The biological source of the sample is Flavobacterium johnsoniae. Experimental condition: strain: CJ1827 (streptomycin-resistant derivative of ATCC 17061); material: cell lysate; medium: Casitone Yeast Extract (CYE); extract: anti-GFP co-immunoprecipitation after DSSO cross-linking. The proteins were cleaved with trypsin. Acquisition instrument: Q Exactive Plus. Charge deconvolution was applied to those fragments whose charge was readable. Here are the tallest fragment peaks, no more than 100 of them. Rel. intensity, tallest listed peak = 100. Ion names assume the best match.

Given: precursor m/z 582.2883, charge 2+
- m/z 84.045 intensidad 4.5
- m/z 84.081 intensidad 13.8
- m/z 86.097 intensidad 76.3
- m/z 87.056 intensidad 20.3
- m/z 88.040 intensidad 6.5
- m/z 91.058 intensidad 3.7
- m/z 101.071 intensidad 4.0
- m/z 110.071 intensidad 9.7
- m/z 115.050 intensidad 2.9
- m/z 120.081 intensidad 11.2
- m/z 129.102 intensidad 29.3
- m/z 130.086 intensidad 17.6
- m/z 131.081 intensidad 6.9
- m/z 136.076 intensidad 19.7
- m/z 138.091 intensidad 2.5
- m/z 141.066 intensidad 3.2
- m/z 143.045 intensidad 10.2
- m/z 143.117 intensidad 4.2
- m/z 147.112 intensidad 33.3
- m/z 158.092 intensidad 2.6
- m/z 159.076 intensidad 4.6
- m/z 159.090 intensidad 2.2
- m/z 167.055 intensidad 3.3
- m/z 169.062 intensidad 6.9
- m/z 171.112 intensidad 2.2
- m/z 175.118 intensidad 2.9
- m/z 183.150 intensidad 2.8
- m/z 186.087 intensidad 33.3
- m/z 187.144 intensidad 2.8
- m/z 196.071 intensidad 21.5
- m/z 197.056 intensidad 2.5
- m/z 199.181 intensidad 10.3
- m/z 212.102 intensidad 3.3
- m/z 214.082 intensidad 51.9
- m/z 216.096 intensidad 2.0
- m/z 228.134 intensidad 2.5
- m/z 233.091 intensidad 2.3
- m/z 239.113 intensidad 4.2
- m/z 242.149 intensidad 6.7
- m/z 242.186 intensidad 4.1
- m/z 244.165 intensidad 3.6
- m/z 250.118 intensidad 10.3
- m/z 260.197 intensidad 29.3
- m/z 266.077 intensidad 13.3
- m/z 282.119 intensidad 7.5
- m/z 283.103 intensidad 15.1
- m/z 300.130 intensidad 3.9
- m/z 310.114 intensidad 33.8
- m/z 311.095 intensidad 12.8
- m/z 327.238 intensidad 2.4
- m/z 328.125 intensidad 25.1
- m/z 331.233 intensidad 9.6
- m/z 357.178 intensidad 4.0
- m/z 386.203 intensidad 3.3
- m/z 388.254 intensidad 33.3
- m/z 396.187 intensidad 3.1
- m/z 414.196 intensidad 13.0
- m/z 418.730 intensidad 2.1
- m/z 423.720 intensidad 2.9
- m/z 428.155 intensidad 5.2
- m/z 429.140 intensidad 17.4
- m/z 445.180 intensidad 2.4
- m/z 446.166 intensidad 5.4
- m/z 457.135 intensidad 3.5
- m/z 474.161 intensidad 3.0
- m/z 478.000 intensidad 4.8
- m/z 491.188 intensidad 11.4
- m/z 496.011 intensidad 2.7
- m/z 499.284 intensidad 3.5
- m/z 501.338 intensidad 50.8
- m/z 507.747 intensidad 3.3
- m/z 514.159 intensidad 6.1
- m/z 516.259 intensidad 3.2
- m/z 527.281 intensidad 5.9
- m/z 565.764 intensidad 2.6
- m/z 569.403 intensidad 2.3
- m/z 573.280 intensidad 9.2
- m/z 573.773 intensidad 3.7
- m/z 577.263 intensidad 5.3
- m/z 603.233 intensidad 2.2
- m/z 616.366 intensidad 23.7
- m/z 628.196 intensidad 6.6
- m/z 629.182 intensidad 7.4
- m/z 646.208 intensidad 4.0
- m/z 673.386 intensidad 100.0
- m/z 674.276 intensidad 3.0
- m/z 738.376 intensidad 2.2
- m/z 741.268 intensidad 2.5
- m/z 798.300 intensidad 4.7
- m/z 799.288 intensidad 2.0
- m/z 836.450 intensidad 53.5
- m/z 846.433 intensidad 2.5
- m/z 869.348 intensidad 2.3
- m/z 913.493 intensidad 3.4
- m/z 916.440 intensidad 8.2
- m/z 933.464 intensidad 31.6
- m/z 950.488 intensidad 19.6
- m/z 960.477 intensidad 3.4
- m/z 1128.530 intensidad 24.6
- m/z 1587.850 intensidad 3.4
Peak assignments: 147.112: y1, 260.197: y2, 331.233: y3, 388.254: y4, 501.338: y5, 616.366: y6, 673.386: y7, 836.450: y8, 418.730: y8^2, 950.488: y9, 143.045: b1, 214.082: b2, 328.125: b3, 491.188: b4, 129.102: y1-H2O, 130.086: y1-NH3, 242.186: y2-H2O, 933.464: y9-NH3, 196.071: b2-H2O, 197.056: b2-NH3, 310.114: b3-H2O, 311.095: b3-NH3, 474.161: b4-NH3, 646.208: b6-NH3, 115.050: a1, 186.087: a2, 300.130: a3, 573.280: p-H2O^2, 573.773: p-NH3^2, 143.117: int LG-CO, 171.112: int LG, 242.149: int LGA, 357.178: int DLGA, 84.081: K-NH3 immonium, 86.097: L/I immonium, 87.056: N immonium, 88.040: D immonium, 136.076: Y immonium
Rank 1: [+27.9949]-NANYGDLGALK (55%)
Neutral mass: 1162.562 Da